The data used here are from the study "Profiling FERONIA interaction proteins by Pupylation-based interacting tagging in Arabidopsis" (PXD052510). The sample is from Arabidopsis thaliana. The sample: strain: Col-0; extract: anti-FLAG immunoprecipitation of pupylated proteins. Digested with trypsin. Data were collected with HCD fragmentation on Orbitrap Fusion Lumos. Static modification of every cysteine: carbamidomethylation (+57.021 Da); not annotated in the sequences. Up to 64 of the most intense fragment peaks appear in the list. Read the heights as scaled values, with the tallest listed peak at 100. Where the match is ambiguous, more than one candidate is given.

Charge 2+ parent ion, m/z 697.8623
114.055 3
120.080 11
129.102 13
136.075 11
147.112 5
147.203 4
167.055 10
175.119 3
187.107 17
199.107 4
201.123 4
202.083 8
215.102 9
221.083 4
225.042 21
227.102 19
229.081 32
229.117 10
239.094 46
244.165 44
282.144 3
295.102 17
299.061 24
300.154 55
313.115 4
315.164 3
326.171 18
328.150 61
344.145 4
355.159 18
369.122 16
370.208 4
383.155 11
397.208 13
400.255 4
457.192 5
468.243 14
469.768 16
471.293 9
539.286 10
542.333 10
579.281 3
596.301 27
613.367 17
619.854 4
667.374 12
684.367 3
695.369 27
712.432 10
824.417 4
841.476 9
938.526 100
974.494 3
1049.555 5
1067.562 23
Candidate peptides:
* [Acetyl]-ADVEPEVAAAGVPK, 99%
Formula: C61H99N15O22 | Matched intensity: 63% | Bond coverage: 12 of 13 | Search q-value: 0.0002 | Measured neutral mass: 1393.710 Da | Order not shown by the fragments: G11-V12
Peak annotations: 147.112 (y(1)) | 244.165 (y(2)) | 400.255 (y(4)) | 471.293 (y(5)) | 542.333 (y(6)) | 613.367 (y(7)) | 712.432 (y(8)) | 841.476 (y(9)) | 938.526 (y(10)) | 469.768 (y(10)++) | 1067.562 (y(11)) | 114.055 (b(1)) | 229.081 (b(2)) | 328.150 (b(3)) | 457.192 (b(4)) | 129.102 (y(1)-H2O) | 1049.555 (y(11)-H2O) | 300.154 (a(3)) | 187.107 (int. DV-CO) | 199.107 (int. EP-CO) | 201.123 (int. VE-CO) | 215.102 (int. DV) | 227.102 (int. EP) | 229.117 (int. VE) | 326.171 (int. VEP) | 344.145 (int. DVE) | 397.208 (int. PEVA) | 468.243 (int. PEVAA)